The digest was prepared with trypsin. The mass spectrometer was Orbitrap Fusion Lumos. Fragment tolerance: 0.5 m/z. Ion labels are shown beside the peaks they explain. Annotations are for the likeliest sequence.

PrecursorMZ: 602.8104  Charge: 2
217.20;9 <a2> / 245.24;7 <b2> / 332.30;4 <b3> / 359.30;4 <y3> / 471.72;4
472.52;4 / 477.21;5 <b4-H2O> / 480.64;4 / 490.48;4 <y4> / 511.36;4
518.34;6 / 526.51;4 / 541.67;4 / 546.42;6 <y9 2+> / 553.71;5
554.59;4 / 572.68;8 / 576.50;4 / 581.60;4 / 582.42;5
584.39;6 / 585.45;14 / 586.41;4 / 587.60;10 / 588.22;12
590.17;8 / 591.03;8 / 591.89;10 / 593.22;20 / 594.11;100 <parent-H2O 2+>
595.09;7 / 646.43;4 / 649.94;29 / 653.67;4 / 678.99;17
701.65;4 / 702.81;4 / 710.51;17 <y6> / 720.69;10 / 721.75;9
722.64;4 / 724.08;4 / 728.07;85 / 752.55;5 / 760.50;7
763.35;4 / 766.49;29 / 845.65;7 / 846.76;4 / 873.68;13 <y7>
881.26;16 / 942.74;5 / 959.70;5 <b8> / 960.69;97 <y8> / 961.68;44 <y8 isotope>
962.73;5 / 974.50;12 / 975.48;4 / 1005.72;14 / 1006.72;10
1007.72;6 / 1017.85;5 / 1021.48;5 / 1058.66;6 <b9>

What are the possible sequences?
1. LMSYGYMLVK, 99%

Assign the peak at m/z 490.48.
That's y4 at m/z 490.48, in other words the last 4 residues (MLVK), charge 1+.